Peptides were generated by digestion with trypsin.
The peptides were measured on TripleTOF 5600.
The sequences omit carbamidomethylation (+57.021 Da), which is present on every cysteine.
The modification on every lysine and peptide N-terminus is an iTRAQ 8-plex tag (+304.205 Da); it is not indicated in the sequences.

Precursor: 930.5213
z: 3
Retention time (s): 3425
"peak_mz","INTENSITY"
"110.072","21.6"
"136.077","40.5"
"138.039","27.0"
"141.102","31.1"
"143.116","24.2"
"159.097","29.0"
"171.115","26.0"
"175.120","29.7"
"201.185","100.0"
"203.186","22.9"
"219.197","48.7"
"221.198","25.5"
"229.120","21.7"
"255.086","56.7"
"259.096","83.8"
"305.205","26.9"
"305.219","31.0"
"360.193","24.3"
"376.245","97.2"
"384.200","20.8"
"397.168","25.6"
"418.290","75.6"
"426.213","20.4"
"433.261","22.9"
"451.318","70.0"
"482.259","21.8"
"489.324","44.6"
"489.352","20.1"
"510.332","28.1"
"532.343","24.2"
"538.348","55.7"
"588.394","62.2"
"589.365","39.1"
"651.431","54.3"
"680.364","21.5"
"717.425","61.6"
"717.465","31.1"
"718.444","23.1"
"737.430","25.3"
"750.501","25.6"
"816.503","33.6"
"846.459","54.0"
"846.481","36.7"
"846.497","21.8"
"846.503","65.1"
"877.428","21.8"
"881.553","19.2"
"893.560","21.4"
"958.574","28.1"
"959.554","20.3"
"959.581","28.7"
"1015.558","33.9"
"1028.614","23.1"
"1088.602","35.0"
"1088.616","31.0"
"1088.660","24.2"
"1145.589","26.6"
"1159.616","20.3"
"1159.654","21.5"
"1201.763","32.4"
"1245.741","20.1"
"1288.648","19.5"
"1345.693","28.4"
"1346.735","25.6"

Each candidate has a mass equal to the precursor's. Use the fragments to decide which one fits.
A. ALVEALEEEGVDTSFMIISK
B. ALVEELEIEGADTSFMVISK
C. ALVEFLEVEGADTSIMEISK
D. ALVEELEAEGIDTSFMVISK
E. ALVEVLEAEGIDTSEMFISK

Final answer: D, ALVEELEAEGIDTSFMVISK. Matching b and y ions: 8 for A, 12 for B, 6 for C, 14 for D and 7 for E.

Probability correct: 99%
Fragment ions:
| m/z | ion |
|---|---|
| 376.245 | b1 |
| 451.318 | y1 |
| 588.394 | b3 |
| 538.348 | y2 |
| 651.431 | y3 |
| 489.324 | b2 |
| 846.481 | b5 |
| 1088.616 | b7 |
| 959.581 | b6 |
| 1345.693 | b10 |
| 750.501 | y4 |
| 1028.614 | y6 |
| 1159.654 | b8 |
| 881.553 | y5 |